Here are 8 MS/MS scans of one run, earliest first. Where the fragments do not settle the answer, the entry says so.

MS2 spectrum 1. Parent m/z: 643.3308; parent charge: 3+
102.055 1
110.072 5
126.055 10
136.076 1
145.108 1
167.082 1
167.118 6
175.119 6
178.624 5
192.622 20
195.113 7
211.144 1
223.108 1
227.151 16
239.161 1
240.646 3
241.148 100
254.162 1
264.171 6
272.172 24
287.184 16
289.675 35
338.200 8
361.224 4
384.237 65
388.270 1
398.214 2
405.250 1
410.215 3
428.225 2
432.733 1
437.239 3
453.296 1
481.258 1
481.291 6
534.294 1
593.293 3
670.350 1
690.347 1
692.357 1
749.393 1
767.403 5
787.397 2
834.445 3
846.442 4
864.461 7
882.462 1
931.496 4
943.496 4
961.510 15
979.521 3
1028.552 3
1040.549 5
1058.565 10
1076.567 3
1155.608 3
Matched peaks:
m/z 175.119: y_1 +R
m/z 272.172: y_2 +P
m/z 287.184: b_2 +[iTRAQ4plex]-AA
m/z 384.237: b_3 +P
m/z 481.291: b_4 +P
m/z 254.162: y_2-H2O
m/z 428.225: y_4-H3PO4
m/z 670.350: y_6-H3PO4
m/z 767.403: y_7-H3PO4
m/z 864.461: y_8-H3PO4
m/z 432.733: y_8-H3PO4++
m/z 961.510: y_9-H3PO4
m/z 481.258: y_9-H3PO4++
m/z 1058.565: y_10-H3PO4
m/z 1155.608: y_11-H3PO4
m/z 453.296: a_4
m/z 405.250: internal-PPPL
m/z 437.239: internal-PPLE
m/z 534.294: internal-PPPLE
m/z 102.055: imm E
m/z 145.108: tag ion
Best candidate: [iTRAQ4plex]-AAPPPPPPPPPLESS[Phospho]PR - 85% / [iTRAQ4plex]-AAPPPPPPPPPLES[Phospho]SPR - 15%
These differ only in where the modification sits.
Intensity explained: 38%
Protein's organism: Mus musculus

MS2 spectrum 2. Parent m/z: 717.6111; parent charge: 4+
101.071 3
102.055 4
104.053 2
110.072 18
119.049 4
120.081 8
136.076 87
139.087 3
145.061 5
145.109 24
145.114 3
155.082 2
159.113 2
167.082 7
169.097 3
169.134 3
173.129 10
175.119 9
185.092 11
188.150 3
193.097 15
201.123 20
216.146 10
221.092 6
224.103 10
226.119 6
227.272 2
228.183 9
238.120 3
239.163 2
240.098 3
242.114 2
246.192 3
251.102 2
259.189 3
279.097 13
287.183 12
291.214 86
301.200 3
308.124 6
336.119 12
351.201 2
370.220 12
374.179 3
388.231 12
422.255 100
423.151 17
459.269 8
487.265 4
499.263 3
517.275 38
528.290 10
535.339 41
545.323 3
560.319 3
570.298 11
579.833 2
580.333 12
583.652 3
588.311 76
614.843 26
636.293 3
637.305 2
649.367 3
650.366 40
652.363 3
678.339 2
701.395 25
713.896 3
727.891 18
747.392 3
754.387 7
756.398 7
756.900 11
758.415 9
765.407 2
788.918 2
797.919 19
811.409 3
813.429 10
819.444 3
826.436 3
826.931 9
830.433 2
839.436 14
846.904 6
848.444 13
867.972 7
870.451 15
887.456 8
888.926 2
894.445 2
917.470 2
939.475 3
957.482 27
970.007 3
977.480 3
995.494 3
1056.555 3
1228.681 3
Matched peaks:
m/z 291.214: y_1 +K[iTRAQ4plex]
m/z 422.255: y_2 +M
m/z 535.339: y_3 +I
m/z 650.366: y_4 +D
m/z 813.429: y_5 +Y
m/z 870.451: y_6 +G
m/z 957.482: y_7 +S
m/z 1056.555: y_8 +V
m/z 216.146: b_1 +[iTRAQ4plex]-A
m/z 287.183: b_2 +A
m/z 388.231: b_3 +T
m/z 517.275: b_4 +E
m/z 588.311: b_5 +A
m/z 701.395: b_6 +L
m/z 758.415: b_7 +G
m/z 887.456: b_8 +E
m/z 580.333: b_9++ +K[iTRAQ4plex]
m/z 939.475: y_7-H2O
m/z 370.220: b_3-H2O
m/z 499.263: b_4-H2O
m/z 570.298: b_5-H2O
m/z 1228.681: b_10-H3PO4
m/z 614.843: b_10-H3PO4++
m/z 727.891: b_12-H3PO4++
m/z 756.398: b_13-H3PO4++
m/z 846.904: b_14-H2O++
m/z 188.150: a_1
m/z 259.189: a_2
m/z 560.319: a_5
m/z 145.061: internal-SG
m/z 173.129: internal-TV-CO
m/z 193.097: internal-GY-CO
m/z 201.123: internal-TV
m/z 221.092: internal-GY
m/z 251.102: internal-YD-CO
m/z 279.097: internal-YD
m/z 308.124: internal-SGY
m/z 336.119: internal-GYD
m/z 423.151: internal-SGYD
m/z 459.269: internal-GEK[iTRAQ4plex]
m/z 102.055: imm E
m/z 104.053: imm M
m/z 136.076: imm Y
m/z 145.109: tag ion
m/z 756.900: b_13-H3PO4++ M+1
Best candidate: [iTRAQ4plex]-AATEALGEK[iTRAQ4plex]S[Phospho]PEGTTVSGYDIMK[iTRAQ4plex] - 99%
Intensity explained: 77%
Protein's organism: Mus musculus

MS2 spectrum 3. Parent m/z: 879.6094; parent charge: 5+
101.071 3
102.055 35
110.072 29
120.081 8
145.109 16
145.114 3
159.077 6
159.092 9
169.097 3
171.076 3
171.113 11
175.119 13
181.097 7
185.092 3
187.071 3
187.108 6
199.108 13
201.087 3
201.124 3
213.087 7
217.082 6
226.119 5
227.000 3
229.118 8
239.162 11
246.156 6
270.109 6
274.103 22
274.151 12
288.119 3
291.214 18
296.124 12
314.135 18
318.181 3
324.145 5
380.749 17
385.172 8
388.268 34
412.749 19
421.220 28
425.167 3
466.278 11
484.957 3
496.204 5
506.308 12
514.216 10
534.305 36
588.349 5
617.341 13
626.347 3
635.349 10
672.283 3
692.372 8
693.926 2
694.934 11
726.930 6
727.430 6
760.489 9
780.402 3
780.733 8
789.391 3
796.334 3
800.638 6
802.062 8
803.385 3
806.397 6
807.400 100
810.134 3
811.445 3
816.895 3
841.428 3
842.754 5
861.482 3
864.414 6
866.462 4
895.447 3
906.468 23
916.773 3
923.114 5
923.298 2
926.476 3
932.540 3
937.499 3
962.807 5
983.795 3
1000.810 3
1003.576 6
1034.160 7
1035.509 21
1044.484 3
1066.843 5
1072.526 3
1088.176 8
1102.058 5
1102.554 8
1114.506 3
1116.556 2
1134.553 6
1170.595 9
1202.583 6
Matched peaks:
m/z 291.214: y_1 +K[iTRAQ4plex]
m/z 412.749: y_4++ +M[Oxidation]K[iTRAQ4plex]N
m/z 726.930: y_9++
m/z 484.957: y_9+++
m/z 274.151: b_1 +[iTRAQ4plex]-E
m/z 421.220: b_2 +F
m/z 534.305: b_3 +I
m/z 635.349: b_4 +T
m/z 692.372: b_5 +G
m/z 807.400: b_6 +D
m/z 906.468: b_7 +V
m/z 1035.509: b_8 +E
m/z 760.489: y_4-CH4SO
m/z 380.749: y_4-CH4SO++
m/z 932.540: y_6-CH4SO
m/z 1003.576: y_7-CH4SO
m/z 694.934: y_9-CH4SO++
m/z 1202.583: y_17-H3PO4++
m/z 617.341: b_4-H2O
m/z 789.391: b_6-H2O
m/z 1114.506: b_19-H3PO4++
m/z 246.156: a_1
m/z 506.308: a_3
m/z 159.077: internal-TG
m/z 171.113: internal-PT-CO
m/z 181.097: internal-PT-H2O
m/z 187.071: internal-DA
m/z 199.108: internal-PT
m/z 201.087: internal-AE
m/z 201.124: internal-VE-CO
m/z 217.082: internal-TD
m/z 229.118: internal-VE
m/z 270.109: internal-TDA-H2O
m/z 274.103: internal-TGD
m/z 288.119: internal-TDA
m/z 296.124: internal-PTD-H2O
m/z 314.135: internal-PTD
m/z 324.145: internal-WH
m/z 385.172: internal-PTDA
m/z 514.216: internal-PTDAE
m/z 102.055: imm E
m/z 110.072: imm H
m/z 120.081: imm F
m/z 159.092: imm W
m/z 145.109: tag ion
m/z 727.430: y_9++ M+1
Best candidate: [iTRAQ4plex]-EFITGDVEPTDAESAWHS[Phospho]ENEEEDK[iTRAQ4plex]LAGDM[Oxidation]K[iTRAQ4plex]NK[iTRAQ4plex] - 50% / [iTRAQ4plex]-EFITGDVEPTDAES[Phospho]AWHSENEEEDK[iTRAQ4plex]LAGDM[Oxidation]K[iTRAQ4plex]NK[iTRAQ4plex] - 25% / [iTRAQ4plex]-EFITGDVEPT[Phospho]DAESAWHSENEEEDK[iTRAQ4plex]LAGDM[Oxidation]K[iTRAQ4plex]NK[iTRAQ4plex] - 15%
These differ only in where the modification sits.
Protein's organism: Mus musculus

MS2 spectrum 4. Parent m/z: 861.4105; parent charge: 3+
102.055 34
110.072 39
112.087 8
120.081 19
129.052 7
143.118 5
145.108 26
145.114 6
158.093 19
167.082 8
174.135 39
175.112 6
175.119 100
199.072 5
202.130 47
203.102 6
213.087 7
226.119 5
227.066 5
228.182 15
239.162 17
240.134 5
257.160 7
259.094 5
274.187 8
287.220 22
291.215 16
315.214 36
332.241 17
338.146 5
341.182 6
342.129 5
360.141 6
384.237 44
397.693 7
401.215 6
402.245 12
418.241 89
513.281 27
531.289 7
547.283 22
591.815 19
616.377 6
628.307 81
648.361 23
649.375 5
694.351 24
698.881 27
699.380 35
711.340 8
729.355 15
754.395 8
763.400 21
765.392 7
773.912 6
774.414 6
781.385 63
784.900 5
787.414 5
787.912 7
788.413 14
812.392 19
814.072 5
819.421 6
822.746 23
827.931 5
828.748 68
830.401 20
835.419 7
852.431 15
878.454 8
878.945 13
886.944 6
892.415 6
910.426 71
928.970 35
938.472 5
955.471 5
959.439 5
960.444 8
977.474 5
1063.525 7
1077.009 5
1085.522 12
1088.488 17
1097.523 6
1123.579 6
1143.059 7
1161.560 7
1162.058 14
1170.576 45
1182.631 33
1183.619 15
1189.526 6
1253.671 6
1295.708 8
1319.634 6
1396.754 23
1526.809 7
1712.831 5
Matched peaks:
m/z 175.119: y_1 +R
m/z 274.187: y_2 +V
m/z 418.241: y_4 +GS
m/z 547.283: y_5 +E
m/z 694.351: y_6 +F
m/z 781.385: y_7 +S
m/z 910.426: y_8 +E
m/z 1182.631: y_9 +K[iTRAQ4plex]
m/z 591.815: y_9++
m/z 1295.708: y_10 +L
m/z 648.361: y_10++
m/z 1396.754: y_11 +T
m/z 698.881: y_11++
m/z 763.400: y_12++ +E
m/z 827.931: y_13++ +E
m/z 878.454: y_14++ +T
m/z 928.970: y_15++ +T
m/z 202.130: b_1 +[iTRAQ4plex]-G
m/z 315.214: b_2 +L
m/z 158.093: y_1-NH3
m/z 257.160: y_2-NH3
m/z 401.215: y_4-NH3
m/z 892.415: y_8-H2O
m/z 754.395: y_12-H2O++
m/z 977.474: y_16-H2O++
m/z 1085.522: y_18-H3PO4++
m/z 384.237: b_3-H3PO4
m/z 513.281: b_4-H3PO4
m/z 628.307: b_5-H3PO4
m/z 729.355: b_6-H3PO4
m/z 830.401: b_7-H3PO4
m/z 959.439: b_8-H3PO4
m/z 1088.488: b_9-H3PO4
m/z 1189.526: b_10-H3PO4
m/z 787.912: b_12-H3PO4++
m/z 852.431: b_13-H3PO4++
m/z 174.135: a_1
m/z 287.220: a_2
m/z 828.748: prec-H3PO4+++
m/z 203.102: internal-TT
m/z 259.094: internal-EE
m/z 342.129: internal-TEE-H2O
m/z 360.141: internal-TEE
m/z 402.245: internal-K[iTRAQ4plex]E
m/z 616.377: internal-ETLK[iTRAQ4plex]
m/z 102.055: imm E
m/z 112.087: imm R-NH3
m/z 120.081: imm F
m/z 145.108: tag ion
m/z 699.380: y_11++ M+1
Best candidate: [iTRAQ4plex]-GLS[Phospho]EDTTEETLK[iTRAQ4plex]ESFEGSVR - 55% / [iTRAQ4plex]-GLSEDT[Phospho]TEETLK[iTRAQ4plex]ESFEGSVR - 40%
These differ only in where the modification sits.
Protein's organism: Mus musculus

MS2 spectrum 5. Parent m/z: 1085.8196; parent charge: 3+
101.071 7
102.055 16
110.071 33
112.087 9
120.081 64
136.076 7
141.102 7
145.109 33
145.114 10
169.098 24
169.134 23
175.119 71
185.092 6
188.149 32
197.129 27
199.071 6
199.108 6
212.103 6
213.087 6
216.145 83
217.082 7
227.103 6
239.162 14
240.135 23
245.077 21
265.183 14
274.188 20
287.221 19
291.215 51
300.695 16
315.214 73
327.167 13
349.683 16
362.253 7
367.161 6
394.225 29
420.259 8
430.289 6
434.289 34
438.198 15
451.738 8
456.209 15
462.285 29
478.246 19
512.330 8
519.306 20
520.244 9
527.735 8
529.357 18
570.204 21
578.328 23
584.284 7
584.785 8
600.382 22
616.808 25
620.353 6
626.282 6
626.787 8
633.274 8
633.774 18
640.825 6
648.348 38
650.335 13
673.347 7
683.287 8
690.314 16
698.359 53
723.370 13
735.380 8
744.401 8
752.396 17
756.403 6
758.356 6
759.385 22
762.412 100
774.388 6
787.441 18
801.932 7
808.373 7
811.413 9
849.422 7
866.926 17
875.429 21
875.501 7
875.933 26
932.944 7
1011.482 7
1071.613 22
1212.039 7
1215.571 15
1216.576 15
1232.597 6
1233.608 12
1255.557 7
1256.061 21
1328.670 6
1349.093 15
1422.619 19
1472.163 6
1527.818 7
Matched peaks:
m/z 175.119: y_1 +R
m/z 274.188: y_2 +V
m/z 430.289: y_3 +R
m/z 529.357: y_4 +V
m/z 265.183: y_4++
m/z 787.441: y_6 +EE
m/z 394.225: y_6++
m/z 451.738: y_7++ +D
m/z 216.145: b_1 +[iTRAQ4plex]-A
m/z 315.214: b_2 +V
m/z 462.285: b_3 +F
m/z 519.306: b_4 +G
m/z 648.348: b_5 +E
m/z 735.380: b_6 +S
m/z 849.422: b_8 +GG
m/z 512.330: y_4-NH3
m/z 1255.557: y_10-H2O
m/z 1232.597: y_11-H3PO4
m/z 616.808: y_11-H3PO4++
m/z 673.347: y_12-H3PO4++
m/z 875.429: y_15-H3PO4++
m/z 932.944: y_16-H3PO4++
m/z 1212.039: y_24-H3PO4++
m/z 774.388: b_7-H2O
m/z 188.149: a_1
m/z 287.221: a_2
m/z 434.289: a_3
m/z 620.353: a_5
m/z 101.071: imm Q
m/z 102.055: imm E
m/z 112.087: imm R-NH3
m/z 120.081: imm F
m/z 145.109: tag ion
m/z 875.933: y_15-H3PO4++ M+1
Best candidate: [iTRAQ4plex]-AVFGESGGGGGSGEDEQFLGFGS[Phospho]DEEVRVR - 99%
Intensity explained: 44%
Protein's organism: Mus musculus

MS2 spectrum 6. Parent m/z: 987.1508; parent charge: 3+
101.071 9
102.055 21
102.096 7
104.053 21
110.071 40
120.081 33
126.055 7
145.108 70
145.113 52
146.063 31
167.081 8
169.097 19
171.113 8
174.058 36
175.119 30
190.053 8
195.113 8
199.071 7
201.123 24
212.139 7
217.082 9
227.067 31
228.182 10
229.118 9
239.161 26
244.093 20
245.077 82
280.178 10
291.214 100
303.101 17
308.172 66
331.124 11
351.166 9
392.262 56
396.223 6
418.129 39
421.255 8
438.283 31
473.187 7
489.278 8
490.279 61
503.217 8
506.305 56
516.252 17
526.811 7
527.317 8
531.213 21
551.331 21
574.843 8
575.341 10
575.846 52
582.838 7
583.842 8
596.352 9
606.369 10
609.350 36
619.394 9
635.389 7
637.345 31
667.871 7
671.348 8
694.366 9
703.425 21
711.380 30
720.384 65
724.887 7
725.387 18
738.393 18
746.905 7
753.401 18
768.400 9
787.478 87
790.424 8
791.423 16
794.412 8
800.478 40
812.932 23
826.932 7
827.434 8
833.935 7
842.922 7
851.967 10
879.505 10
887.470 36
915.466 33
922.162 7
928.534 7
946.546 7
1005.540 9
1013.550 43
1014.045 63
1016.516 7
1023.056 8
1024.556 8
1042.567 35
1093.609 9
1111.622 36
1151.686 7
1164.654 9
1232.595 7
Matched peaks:
m/z 291.214: y_1 +K[iTRAQ4plex]
m/z 392.262: y_2 +T
m/z 506.305: y_3 +N
m/z 619.394: y_4 +L
m/z 787.478: y_6 +PA
m/z 308.172: b_1 +[iTRAQ4plex]-Y
m/z 421.255: b_2 +L
m/z 489.278: y_3-NH3
m/z 1111.622: y_10-H3PO4
m/z 851.967: y_14-H3PO4++
m/z 1013.550: y_17-H3PO4++
m/z 490.279: b_3-H3PO4
m/z 637.345: b_4-H3PO4
m/z 738.393: b_5-H3PO4
m/z 724.887: b_10-H3PO4++
m/z 753.401: b_11-H3PO4++
m/z 826.932: b_12-H3PO4++
m/z 280.178: a_1
m/z 396.223: internal-PALN
m/z 596.352: internal-PPEK[iTRAQ4plex]
m/z 671.348: internal-PEK[iTRAQ4plex]DG
m/z 711.380: internal-PPEK[iTRAQ4plex]D
m/z 768.400: internal-PPEK[iTRAQ4plex]DG
m/z 102.055: imm E
m/z 120.081: imm F
m/z 145.108: tag ion
m/z 827.434: b_12-H3PO4++ M+1
m/z 1014.045: y_17-H3PO4++ M+1
Best candidate: [iTRAQ4plex]-YLS[Phospho]FTPPEK[iTRAQ4plex]DGFPSGT[Phospho]PALNTK[iTRAQ4plex] - 45% / [iTRAQ4plex]-YLSFT[Phospho]PPEK[iTRAQ4plex]DGFPSGT[Phospho]PALNTK[iTRAQ4plex] - 30% / [iTRAQ4plex]-YLS[Phospho]FTPPEK[iTRAQ4plex]DGFPS[Phospho]GTPALNTK[iTRAQ4plex] - 15% / [iTRAQ4plex]-YLSFT[Phospho]PPEK[iTRAQ4plex]DGFPS[Phospho]GTPALNTK[iTRAQ4plex] - 10%
These differ only in where the modification sits.
Protein's organism: Mus musculus

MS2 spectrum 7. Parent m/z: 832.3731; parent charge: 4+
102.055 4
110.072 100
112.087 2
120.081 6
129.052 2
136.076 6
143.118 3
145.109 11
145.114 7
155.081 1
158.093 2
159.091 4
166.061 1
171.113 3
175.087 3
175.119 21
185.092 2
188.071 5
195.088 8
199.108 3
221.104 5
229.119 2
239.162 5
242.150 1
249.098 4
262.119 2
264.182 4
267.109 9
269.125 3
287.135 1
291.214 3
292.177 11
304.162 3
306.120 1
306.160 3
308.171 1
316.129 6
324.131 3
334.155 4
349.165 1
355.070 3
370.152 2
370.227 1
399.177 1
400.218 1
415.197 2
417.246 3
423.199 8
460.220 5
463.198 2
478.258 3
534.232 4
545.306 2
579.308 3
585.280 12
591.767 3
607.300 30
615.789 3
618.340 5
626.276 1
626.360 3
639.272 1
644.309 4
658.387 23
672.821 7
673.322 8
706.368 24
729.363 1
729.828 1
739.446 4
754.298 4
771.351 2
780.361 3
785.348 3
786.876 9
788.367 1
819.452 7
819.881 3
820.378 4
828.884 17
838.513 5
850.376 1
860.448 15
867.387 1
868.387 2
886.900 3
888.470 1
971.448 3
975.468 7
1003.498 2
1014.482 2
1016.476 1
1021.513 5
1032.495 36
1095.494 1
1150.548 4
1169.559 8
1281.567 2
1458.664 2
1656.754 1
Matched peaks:
m/z 175.119: y_1 +R
m/z 304.162: y_2 +E
m/z 417.246: y_3 +L
m/z 545.306: y_4 +Q
m/z 658.387: y_5 +L
m/z 860.448: y_7 +SD
m/z 975.468: y_8 +D
m/z 1032.495: y_9 +G
m/z 1169.559: y_10 +H
m/z 585.280: y_10++
m/z 292.177: b_1 +[iTRAQ4plex]-F
m/z 478.258: b_2 +W
m/z 607.300: b_3 +E
m/z 706.368: b_4 +V
m/z 819.452: b_5 +I
m/z 1021.513: b_7 +SD
m/z 1150.548: b_8 +E
m/z 644.309: b_9++ +H
m/z 672.821: b_10++ +G
m/z 729.363: b_11++ +I
m/z 786.876: b_12++ +D
m/z 158.093: y_1-NH3
m/z 287.135: y_2-NH3
m/z 400.218: y_3-NH3
m/z 1014.482: y_9-H2O
m/z 1458.664: y_13-H3PO4
m/z 729.828: y_13-H3PO4++
m/z 780.361: y_14-H3PO4++
m/z 1656.754: y_15-H3PO4
m/z 828.884: y_15-H3PO4++
m/z 971.448: y_18-H3PO4++
m/z 888.470: b_6-H2O
m/z 1003.498: b_7-H2O
m/z 264.182: a_1
m/z 579.308: a_3
m/z 143.118: internal-GI-CO
m/z 171.113: internal-GI
m/z 195.088: internal-HG
m/z 199.108: internal-PT
m/z 229.119: internal-EV
m/z 242.150: internal-LQ
m/z 249.098: internal-EH-H2O
m/z 267.109: internal-EH
m/z 306.120: internal-EHG-H2O
m/z 308.171: internal-HGI
m/z 316.129: internal-WE
m/z 324.131: internal-EHG
m/z 415.197: internal-WEV
m/z 423.199: internal-HGID
m/z 102.055: imm E
m/z 110.072: imm H
m/z 112.087: imm R-NH3
m/z 120.081: imm F
m/z 136.076: imm Y
m/z 159.091: imm W
m/z 145.109: tag ion
m/z 673.322: b_10++ M+1
Best candidate: [iTRAQ4plex]-FWEVISDEHGIDPTGS[Phospho]YHGDSDLQLER - 95% / [iTRAQ4plex]-FWEVISDEHGIDPT[Phospho]GSYHGDSDLQLER - 5%
These differ only in where the modification sits.
Intensity explained: 80%

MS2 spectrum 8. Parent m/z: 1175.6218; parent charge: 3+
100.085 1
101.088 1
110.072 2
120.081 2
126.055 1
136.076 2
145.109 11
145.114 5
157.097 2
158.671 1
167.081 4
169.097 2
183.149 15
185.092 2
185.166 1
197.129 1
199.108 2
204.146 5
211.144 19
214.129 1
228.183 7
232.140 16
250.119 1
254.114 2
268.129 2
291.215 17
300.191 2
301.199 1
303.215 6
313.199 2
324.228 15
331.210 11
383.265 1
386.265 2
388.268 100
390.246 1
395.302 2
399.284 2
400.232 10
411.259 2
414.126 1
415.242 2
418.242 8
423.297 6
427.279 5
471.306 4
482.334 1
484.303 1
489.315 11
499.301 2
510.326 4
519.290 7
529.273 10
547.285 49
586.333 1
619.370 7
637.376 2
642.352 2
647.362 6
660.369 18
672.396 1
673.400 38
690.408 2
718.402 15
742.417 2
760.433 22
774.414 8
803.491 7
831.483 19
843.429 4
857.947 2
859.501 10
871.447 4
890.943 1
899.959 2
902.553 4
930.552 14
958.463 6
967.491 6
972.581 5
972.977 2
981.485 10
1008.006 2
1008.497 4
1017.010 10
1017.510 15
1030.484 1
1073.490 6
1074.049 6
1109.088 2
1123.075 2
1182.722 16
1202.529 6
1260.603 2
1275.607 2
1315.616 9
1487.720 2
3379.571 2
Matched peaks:
m/z 291.215: y_1 +K[iTRAQ4plex]
m/z 388.268: y_2 +P
m/z 489.315: y_3 +T
m/z 673.400: y_5 +PS
m/z 760.433: y_6 +S
m/z 859.501: y_7 +V
m/z 972.581: y_8 +I
m/z 1182.722: y_10 +PI
m/z 232.140: b_1 +[iTRAQ4plex]-S
m/z 331.210: b_2 +V
m/z 418.242: b_3 +S
m/z 547.285: b_4 +E
m/z 660.369: b_5 +I
m/z 774.414: b_6 +N
m/z 1030.484: b_16++
m/z 471.306: y_3-H2O
m/z 742.417: y_6-H2O
m/z 313.199: b_2-H2O
m/z 400.232: b_3-H2O
m/z 529.273: b_4-H2O
m/z 642.352: b_5-H2O
m/z 843.429: b_7-H3PO4
m/z 958.463: b_8-H3PO4
m/z 1073.490: b_9-H3PO4
m/z 1202.529: b_10-H3PO4
m/z 1315.616: b_11-H3PO4
m/z 871.447: b_14-H3PO4++
m/z 899.959: b_15-H3PO4++
m/z 981.485: b_16-H3PO4++
m/z 1017.010: b_17-H3PO4++
m/z 1123.075: b_19-H3PO4++
m/z 204.146: a_1
m/z 303.215: a_2
m/z 390.246: a_3
m/z 519.290: a_4
m/z 157.097: internal-SP-CO
m/z 167.081: internal-SP-H2O
m/z 183.149: internal-LP-CO
m/z 185.092: internal-SP
m/z 197.129: internal-VP
m/z 199.108: internal-TP
m/z 211.144: internal-LP
m/z 300.191: internal-IVS
m/z 324.228: internal-PII
m/z 423.297: internal-LVPI
m/z 427.279: internal-PGK[iTRAQ4plex]
m/z 484.303: internal-PGK[iTRAQ4plex]G
m/z 510.326: internal-PIIVS
m/z 647.362: internal-PGK[iTRAQ4plex]GY
m/z 718.402: internal-PGK[iTRAQ4plex]GYA
m/z 136.076: imm Y
m/z 145.109: tag ion
m/z 1017.510: b_17-H3PO4++ M+1
Best candidate: [iTRAQ4plex]-SVSEINS[Phospho]DDELPGK[iTRAQ4plex]GYALVPIIVSPSTPK[iTRAQ4plex] - 99%
Intensity explained: 80%
Protein's organism: Mus musculus

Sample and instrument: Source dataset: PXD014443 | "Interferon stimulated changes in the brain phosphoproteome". The analysed material came from Mus musculus. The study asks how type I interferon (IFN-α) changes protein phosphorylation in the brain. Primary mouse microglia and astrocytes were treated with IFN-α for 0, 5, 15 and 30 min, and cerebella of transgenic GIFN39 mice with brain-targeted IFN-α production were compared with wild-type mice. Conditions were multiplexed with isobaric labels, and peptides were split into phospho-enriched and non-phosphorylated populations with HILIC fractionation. Urea/thiourea lysis, reduction/alkylation, trypsin digestion, 4-plex iTRAQ labelling, phosphopeptide enrichment into single, multi and non-phosphorylated pools, offline HILIC fractionation (10 fractions), DDA on Q Exactive Plus. The sample: material: primary astrocytes; extract: singly phosphorylated peptides; fraction: 2. Proteins were subjected to digestion with trypsin.